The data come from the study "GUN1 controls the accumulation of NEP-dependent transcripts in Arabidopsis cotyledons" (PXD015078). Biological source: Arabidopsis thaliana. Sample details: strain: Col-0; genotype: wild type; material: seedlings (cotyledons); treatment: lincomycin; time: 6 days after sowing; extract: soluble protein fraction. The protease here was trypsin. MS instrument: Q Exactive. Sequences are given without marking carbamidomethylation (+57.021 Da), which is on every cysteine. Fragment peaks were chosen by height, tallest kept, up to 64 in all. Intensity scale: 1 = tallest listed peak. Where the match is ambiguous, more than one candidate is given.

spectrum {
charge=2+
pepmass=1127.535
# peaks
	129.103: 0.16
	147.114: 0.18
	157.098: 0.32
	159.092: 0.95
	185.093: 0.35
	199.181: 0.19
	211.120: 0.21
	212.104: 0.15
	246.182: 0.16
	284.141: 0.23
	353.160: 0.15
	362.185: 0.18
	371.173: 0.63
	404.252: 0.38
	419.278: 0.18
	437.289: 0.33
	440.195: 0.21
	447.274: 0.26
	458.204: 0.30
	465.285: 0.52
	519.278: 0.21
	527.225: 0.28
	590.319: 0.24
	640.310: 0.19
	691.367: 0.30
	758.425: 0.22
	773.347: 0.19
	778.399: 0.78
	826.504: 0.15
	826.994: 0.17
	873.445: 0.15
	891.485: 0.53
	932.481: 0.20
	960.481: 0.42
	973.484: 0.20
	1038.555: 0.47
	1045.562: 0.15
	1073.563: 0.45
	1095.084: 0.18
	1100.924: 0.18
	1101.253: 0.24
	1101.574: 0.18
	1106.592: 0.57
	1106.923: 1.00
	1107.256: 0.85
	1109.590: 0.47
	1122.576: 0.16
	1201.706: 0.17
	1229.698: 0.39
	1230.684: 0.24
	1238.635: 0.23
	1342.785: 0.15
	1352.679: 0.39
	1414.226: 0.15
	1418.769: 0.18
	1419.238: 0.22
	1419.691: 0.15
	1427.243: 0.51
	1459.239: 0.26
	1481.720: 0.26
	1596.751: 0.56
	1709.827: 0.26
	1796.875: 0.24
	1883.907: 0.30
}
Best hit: SPWSSLDENEAFLSTADSAVK, 99%
Formula: C98H148N24O37 | Monoisotopic mass: 2253.0437 Da | Explained intensity: 50% | Bonds covered: 18 of 20 | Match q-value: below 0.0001 | Observed mass: 2253.055 Da
Labelled peaks: 147.11 = y1, 246.18 = y2, 404.25 = y4, 519.28 = y5, 590.32 = y6, 691.37 = y7, 778.40 = y8, 891.49 = y9, 1038.56 = y10, 1109.59 = y11, 1238.64 = y12, 1352.68 = y13, 1481.72 = y14, 1596.75 = y15, 1709.83 = y16, 1796.88 = y17, 1883.91 = y18, 185.09 = b2, 371.17 = b3, 458.20 = b4, 773.35 = b7, 129.10 = y1-H2O, 353.16 = b3-H2O, 440.20 = b4-H2O, 527.23 = b5-H2O, 640.31 = b6-H2O, 157.10 = a2, 284.14 = int(PW), 159.09 = imm. W